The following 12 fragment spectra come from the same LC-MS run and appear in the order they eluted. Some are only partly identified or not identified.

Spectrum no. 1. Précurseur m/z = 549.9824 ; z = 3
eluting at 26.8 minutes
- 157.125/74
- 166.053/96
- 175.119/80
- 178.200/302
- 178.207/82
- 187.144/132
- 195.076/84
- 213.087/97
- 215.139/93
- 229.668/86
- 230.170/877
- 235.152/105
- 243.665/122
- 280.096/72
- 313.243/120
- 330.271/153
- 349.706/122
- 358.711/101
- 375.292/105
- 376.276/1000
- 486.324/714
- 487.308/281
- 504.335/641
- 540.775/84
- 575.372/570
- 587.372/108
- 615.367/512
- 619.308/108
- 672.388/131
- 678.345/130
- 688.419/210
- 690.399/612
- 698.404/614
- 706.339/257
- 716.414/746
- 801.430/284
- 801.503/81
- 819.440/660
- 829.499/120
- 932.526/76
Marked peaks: y1 (376.276) | y2 (504.335) | y3 (575.372) | y4 (690.399) | y5 (819.440) | y6 (932.526) | b2 (486.324) | b2++ (243.665) | b3 (615.367) | b4 (716.414) | b4++ (358.711) | b5 (829.499) | y2-NH3 (487.308) | y4-H2O (672.388) | y5-H2O (801.430) | b2-NH3++ (235.152) | b4-H2O (698.404) | b4-H2O++ (349.706) | a1 (330.271) | a3 (587.372) | a4 (688.419) | a5 (801.503) | int TI-CO (187.144) | int TI (215.139) | whole tag (230.170)
Matches:
- K(+229.16)QETIEDAQK(+229.16) | very high

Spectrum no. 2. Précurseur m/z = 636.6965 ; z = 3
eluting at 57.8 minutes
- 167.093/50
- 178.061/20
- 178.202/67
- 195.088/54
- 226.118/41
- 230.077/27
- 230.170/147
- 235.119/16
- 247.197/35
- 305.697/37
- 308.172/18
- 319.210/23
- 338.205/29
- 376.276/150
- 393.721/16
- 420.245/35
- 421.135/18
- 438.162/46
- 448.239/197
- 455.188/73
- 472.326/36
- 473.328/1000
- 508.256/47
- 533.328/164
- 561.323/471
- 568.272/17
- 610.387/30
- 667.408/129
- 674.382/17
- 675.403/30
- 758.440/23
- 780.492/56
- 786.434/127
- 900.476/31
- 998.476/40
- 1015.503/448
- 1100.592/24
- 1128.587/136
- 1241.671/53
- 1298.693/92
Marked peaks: y1 (376.276) | y2 (473.328) | y3 (610.387) | y3++ (305.697) | y4 (667.408) | y5 (780.492) | y10++ (674.382) | b1 (448.239) | b2 (561.323) | b4 (786.434) | b5 (900.476) | b6 (1015.503) | b7 (1128.587) | b8 (1241.671) | b9 (1298.693) | b6-NH3 (998.476) | a1 (420.245) | a2 (533.328) | a4 (758.440) | a7 (1100.592) | int GH-CO (167.093) | int GH (195.088) | int PQ (226.118) | int ND (230.077) | int HP (235.119) | int LGH (308.172) | int PQND (455.188) | int PQNDL (568.272) | whole tag (230.170)
Matches:
- (+229.16)-W(+31.99)LPQNDLLGHPK(+229.16) | low
- (+229.16)-W(+31.99)IPQNDLLGHPK(+229.16) | low
I/L variants: identical fragment masses.

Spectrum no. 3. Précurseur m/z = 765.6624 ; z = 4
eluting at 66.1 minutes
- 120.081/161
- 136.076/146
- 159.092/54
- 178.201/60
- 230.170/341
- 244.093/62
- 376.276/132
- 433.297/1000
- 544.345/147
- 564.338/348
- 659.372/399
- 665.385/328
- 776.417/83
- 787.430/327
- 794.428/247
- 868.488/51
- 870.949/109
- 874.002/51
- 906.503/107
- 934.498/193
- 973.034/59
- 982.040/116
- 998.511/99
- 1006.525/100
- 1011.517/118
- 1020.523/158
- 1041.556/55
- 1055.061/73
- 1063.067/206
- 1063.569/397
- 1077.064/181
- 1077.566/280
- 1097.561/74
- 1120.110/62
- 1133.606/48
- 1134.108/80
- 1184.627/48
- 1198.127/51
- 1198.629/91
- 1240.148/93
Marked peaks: y1 (376.276) | y2 (433.297) | y3 (564.338) | y4 (665.385) | y5 (794.428) | y14++ (874.002) | y16++ (982.040) | y17++ (1063.569) | b2 (544.345) | b3 (659.372) | b4 (787.430) | b5 (934.498) | b6 (1097.561) | b12++ (870.949) | b15++ (1020.523) | b16++ (1077.064) | b17++ (1133.606) | b18++ (1198.127) | y5-H2O (776.417) | y16-H2O++ (973.034) | y17-NH3++ (1055.061) | b15-H2O++ (1011.517) | b19-NH3++ (1240.148) | a5 (906.503) | int DQ (244.093) | immonium F (120.081) | immonium Y (136.076) | immonium W (159.092) | whole tag (230.170) | b16++ iso1 (1077.566) | b17++ iso1 (1134.108) | b18++ iso1 (1198.629)
Matches:
- K(+229.16)WDQFYSETLGRPTTLIETMGK(+229.16) | very high

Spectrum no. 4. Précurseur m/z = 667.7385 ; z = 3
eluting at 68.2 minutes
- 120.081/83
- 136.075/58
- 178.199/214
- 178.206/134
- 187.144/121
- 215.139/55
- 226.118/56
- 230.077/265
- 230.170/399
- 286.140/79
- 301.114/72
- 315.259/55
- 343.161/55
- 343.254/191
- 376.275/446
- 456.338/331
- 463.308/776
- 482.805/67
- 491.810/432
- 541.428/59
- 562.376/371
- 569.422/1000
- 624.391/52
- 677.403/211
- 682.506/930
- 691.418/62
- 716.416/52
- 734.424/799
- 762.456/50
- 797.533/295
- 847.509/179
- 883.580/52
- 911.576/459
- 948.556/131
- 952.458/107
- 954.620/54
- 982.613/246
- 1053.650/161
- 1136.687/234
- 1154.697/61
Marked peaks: y1 (376.275) | y2 (463.308) | y3 (562.376) | y4 (677.403) | y5 (734.424) | y6 (847.509) | y7 (948.556) | b1 (343.254) | b2 (456.338) | b3 (569.422) | b4 (682.506) | b5 (797.533) | b6 (911.576) | b7 (982.613) | b8 (1053.650) | b9 (1154.697) | y5-H2O (716.416) | b9-H2O (1136.687) | a1 (315.259) | a3 (541.428) | a6 (883.580) | a7 (954.620) | int TL-CO (187.144) | int TL (215.139) | int N(+0.98)N (230.077) | int LGD (286.140) | int N(+0.98)NA (301.114) | int IN(+0.98)N (343.161) | whole tag (230.170)
Matches:
- (+229.16)-LLLIN(+0.98)NAATLGDVSK(+229.16) | very high

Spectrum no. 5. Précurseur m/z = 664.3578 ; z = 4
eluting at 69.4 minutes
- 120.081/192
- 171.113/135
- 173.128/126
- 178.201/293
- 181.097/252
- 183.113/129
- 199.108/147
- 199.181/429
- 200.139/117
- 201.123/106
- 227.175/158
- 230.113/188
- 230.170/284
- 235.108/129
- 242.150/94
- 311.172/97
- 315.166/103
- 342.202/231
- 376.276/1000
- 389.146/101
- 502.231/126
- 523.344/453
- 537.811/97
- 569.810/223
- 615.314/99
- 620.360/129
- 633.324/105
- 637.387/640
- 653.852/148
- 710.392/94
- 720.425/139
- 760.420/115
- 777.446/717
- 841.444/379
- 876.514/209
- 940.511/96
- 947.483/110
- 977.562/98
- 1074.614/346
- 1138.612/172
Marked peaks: y1 (376.276) | y2 (523.344) | y3 (637.387) | y5 (841.444) | y6 (940.511) | y8 (1138.612) | y8++ (569.810) | b2 (227.175) | b3 (342.202) | b6 (633.324) | b9 (947.483) | y3-NH3 (620.360) | y4-CH4SO (720.425) | y5-CH4SO (777.446) | y6-CH4SO (876.514) | y7-CH4SO (977.562) | y8-CH4SO (1074.614) | y8-CH4SO++ (537.811) | b6-H2O (615.314) | a2 (199.181) | int PT-CO (171.113) | int SL-CO (173.128) | int PT-H2O (181.097) | int SL-H2O (183.113) | int PT (199.108) | int SL (201.123) | int TQ (230.113) | int LQ (242.150) | int LSN (315.166) | int PTVGM(+15.99) (502.231) | immonium F (120.081) | whole tag (230.170)
Matches:
- LLDFGSLSNLQVTQPTVGM(+15.99)NFK(+229.16) | high

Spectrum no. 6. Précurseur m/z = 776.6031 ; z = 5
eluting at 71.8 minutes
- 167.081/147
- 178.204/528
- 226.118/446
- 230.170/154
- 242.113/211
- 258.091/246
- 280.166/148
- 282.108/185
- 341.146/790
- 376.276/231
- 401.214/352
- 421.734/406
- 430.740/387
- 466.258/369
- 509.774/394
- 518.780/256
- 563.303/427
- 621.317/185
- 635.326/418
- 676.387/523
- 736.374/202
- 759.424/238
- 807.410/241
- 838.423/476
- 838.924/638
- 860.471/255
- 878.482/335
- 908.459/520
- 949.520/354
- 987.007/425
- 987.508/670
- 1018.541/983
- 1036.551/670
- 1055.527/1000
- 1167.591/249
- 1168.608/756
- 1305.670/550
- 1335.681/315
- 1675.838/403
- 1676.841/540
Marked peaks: y3 (401.214) | y5 (635.326) | y6 (736.374) | y7 (807.410) | y8 (908.459) | y9 (1055.527) | y10 (1168.608) | y11 (1305.670) | y14 (1675.838) | y14++ (838.423) | y17++ (987.007) | b3 (563.303) | b4 (676.387) | b6 (878.482) | b7 (949.520) | b8 (1036.551) | b9 (1167.591) | b5-H2O (759.424) | b6-H2O (860.471) | b8-H2O (1018.541) | b11-H2O (1335.681) | int PQ (226.118) | int PC(+57.02) (258.091) | int PQD (341.146) | int PC(+57.02)IHL (621.317) | whole tag (230.170) | y14++ iso1 (838.924) | y17++ iso1 (987.508) | y14 iso1 (1676.841)
Matches:
- (+229.16)-GEFLTTASMVSVLPQDPSLPC(+57.02)IHLFTATPHPER isolated at M+1 | very high

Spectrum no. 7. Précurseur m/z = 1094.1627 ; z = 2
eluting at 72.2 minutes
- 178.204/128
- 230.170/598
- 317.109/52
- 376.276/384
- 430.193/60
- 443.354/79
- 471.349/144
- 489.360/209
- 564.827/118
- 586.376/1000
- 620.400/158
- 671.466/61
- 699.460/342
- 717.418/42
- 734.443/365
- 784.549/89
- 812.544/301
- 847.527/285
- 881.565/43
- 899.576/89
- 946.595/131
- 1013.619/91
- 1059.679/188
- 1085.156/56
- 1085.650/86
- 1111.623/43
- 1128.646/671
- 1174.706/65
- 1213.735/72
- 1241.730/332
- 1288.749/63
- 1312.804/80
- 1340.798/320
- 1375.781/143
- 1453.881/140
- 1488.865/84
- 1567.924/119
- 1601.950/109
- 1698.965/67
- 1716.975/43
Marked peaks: y1 (376.276) | y2 (489.360) | y3 (620.400) | y4 (734.443) | y5 (847.527) | y6 (946.595) | y7 (1059.679) | y8 (1174.706) | y9 (1288.749) | y10 (1375.781) | y11 (1488.865) | y12 (1601.950) | y13 (1716.975) | b2 (471.349) | b3 (586.376) | b4 (699.460) | b5 (812.544) | b6 (899.576) | b7 (1013.619) | b8 (1128.646) | b8++ (564.827) | b9 (1241.730) | b10 (1340.798) | b11 (1453.881) | b12 (1567.924) | b13 (1698.965) | y4-NH3 (717.418) | b6-H2O (881.565) | b8-NH3 (1111.623) | a2 (443.354) | a4 (671.466) | a5 (784.549) | a9 (1213.735) | a10 (1312.804) | prec-H2O++ (1085.156) | prec-NH3++ (1085.650) | int SND (317.109) | int LSND (430.193) | whole tag (230.170)
Matches:
- K(+229.16)LDILSNDLVINMLK(+229.16) | high
- (+229.16)-KLDILSNDLVINMLK(+229.16) | very low
Same sequence; the site is what is uncertain.

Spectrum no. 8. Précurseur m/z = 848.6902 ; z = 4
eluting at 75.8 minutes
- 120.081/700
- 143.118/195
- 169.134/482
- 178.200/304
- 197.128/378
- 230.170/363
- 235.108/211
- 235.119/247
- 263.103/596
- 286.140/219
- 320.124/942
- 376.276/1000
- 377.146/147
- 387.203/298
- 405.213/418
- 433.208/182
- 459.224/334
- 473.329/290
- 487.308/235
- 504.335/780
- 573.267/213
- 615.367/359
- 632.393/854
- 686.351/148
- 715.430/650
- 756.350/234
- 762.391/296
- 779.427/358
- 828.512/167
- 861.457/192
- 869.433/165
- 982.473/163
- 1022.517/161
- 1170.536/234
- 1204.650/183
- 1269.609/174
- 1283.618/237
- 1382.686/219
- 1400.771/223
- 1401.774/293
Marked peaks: y1 (376.276) | y2 (504.335) | y3 (632.393) | y4 (779.427) | b2 (263.103) | b3 (320.124) | b4 (433.208) | y2-NH3 (487.308) | y3-NH3 (615.367) | y4-CH4SO (715.430) | y5-CH4SO (828.512) | y8-CH4SO (1204.650) | y10-CH4SO (1400.771) | b11-H2O (1170.536) | b12-H2O (1283.618) | a2 (235.108) | a4 (405.213) | int PV-CO (169.134) | int PV (197.128) | int PH (235.119) | int DGI (286.140) | int FDN (377.146) | int PVFD (459.224) | int PVFDN (573.267) | int PVFDNL (686.351) | immonium F (120.081) | whole tag (230.170) | y10-CH4SO iso1 (1401.774)
Matches:
- FDGILGMGYPHISVNNVLPVFDNLM(+15.99)QQK(+229.16) | high

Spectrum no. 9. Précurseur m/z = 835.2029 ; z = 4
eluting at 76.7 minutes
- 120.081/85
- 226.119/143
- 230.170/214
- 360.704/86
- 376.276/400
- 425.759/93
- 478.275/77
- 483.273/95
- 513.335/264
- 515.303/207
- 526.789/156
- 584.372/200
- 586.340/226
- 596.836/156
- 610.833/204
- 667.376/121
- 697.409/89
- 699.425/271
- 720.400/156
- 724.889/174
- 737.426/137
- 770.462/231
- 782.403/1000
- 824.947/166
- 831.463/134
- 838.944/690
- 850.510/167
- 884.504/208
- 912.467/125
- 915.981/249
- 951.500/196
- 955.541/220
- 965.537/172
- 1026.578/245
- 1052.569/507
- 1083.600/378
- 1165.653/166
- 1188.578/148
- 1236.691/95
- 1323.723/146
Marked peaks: y1 (376.276) | y2 (513.335) | y3 (584.372) | y4 (737.426) | y5 (850.510) | y5++ (425.759) | y6 (965.537) | y6++ (483.273) | y7 (1052.569) | y7++ (526.789) | y8 (1165.653) | y9 (1236.691) | y10 (1323.723) | y14++ (831.463) | b3 (515.303) | b4 (586.340) | b5 (699.425) | b6 (770.462) | b7 (884.504) | b8 (955.541) | b9 (1026.578) | b10 (1083.600) | b11++ (610.833) | b12++ (667.376) | b13++ (724.889) | b14++ (782.403) | b15++ (838.944) | b17++ (915.981) | b18++ (951.500) | y4-NH3 (720.400) | y4-NH3++ (360.704) | int PGA (226.119) | whole tag (230.170)
Matches:
- (+229.16)-VADALANAAGHLDDLPGALSALSDLH(+15.99)AHK(+229.16) | high

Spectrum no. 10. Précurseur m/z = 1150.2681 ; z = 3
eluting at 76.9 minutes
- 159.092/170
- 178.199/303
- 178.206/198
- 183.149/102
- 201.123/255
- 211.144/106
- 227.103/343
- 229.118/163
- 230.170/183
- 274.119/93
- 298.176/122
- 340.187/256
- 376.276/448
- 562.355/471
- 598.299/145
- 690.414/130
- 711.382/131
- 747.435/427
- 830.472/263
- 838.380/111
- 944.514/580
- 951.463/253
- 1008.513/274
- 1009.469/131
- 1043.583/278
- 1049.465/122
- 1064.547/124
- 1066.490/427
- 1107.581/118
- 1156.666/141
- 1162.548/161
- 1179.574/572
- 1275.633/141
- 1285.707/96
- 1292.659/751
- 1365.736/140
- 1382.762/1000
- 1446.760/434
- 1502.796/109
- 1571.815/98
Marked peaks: y1 (376.276) | y2 (562.355) | y3 (690.414) | y4 (747.435) | y6 (1008.513) | y7 (1107.581) | y10 (1446.760) | b2 (229.118) | b9 (1009.469) | b10 (1066.490) | b11 (1179.574) | b12 (1292.659) | b14 (1502.796) | y5-CH4SO (830.472) | y6-CH4SO (944.514) | y7-CH4SO (1043.583) | y8-CH4SO (1156.666) | y9-CH4SO (1285.707) | y10-CH4SO (1382.762) | b10-NH3 (1049.465) | b11-NH3 (1162.548) | b12-NH3 (1275.633) | b15-H2O (1571.815) | a2 (201.123) | int LP-CO (183.149) | int LP (211.144) | int PE (227.103) | int SW (274.119) | int PLS (298.176) | int IPE (340.187) | int PLSWN (598.299) | int PLSWNI (711.382) | immonium W (159.092) | whole tag (230.170)
Matches:
- DILSSNNQHGILPLSWNIPELVNM(+15.99)GQWK(+229.16) | high

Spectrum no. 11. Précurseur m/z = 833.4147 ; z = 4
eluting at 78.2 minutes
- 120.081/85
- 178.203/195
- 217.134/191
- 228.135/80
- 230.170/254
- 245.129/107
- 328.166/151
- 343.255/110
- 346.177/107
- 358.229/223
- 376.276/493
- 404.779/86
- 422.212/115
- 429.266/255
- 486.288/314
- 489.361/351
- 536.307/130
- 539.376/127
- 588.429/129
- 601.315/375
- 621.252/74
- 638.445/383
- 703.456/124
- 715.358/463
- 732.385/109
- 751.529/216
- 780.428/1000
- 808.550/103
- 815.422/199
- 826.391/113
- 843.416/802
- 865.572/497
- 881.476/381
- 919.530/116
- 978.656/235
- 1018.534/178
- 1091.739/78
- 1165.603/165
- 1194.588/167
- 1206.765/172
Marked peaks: y1 (376.276) | y2 (536.307) | y4 (780.428) | y5 (881.476) | y6 (1018.534) | y7 (1165.603) | b1 (358.229) | b2 (429.266) | b3 (486.288) | b4 (601.315) | b5 (715.358) | b6 (843.416) | b6-NH3 (826.391) | a6 (815.422) | int PF-CO (217.134) | int VQ (228.135) | int PF (245.129) | int PFT-H2O (328.166) | int PFT (346.177) | immonium F (120.081) | whole tag (230.170)
Matches:
- (+229.16)-QAGN(+0.98)NQPFTLDDVQYMIFHTPFC(+57.02)K(+229.16) | high

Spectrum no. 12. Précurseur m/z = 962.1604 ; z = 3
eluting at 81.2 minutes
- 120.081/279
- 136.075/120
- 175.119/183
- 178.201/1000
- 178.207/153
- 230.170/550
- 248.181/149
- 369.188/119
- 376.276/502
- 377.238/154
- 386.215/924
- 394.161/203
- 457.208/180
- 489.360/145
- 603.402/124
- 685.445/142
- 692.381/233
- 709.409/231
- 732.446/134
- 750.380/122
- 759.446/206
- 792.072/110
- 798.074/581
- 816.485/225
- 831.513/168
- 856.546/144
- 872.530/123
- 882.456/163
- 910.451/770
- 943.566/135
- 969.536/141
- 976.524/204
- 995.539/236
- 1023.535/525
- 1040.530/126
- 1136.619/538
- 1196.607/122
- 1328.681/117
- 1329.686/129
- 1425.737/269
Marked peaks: y1 (175.119) | y3 (386.215) | y8 (969.536) | y11 (1328.681) | y12 (1425.737) | b1 (377.238) | b4 (692.381) | b5 (910.451) | b6 (1023.535) | b7 (1136.619) | y3-NH3 (369.188) | a5 (882.456) | a6 (995.539) | int PPFD (457.208) | immonium F (120.081) | whole tag (230.170) | y11 iso1 (1329.686)
Matches:
- (+229.16)-FLSDW(+31.99)ILHGEPPFDLIELDPNR | low

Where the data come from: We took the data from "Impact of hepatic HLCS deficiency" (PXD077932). Sample from Mus musculus. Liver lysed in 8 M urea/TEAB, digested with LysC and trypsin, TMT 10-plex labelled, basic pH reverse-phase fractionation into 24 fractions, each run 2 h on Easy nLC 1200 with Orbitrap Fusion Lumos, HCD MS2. Recorded for this sample: run type: fraction series; material: liver; genotype: Hlcs floxed; time: 24 h fasted; tmt mix: eGFP-injected control and iCre-injected Hlcs liver knockout; fraction: 11. Digestion was done with trypsin. Data were collected with HCD fragmentation on Orbitrap Fusion Lumos.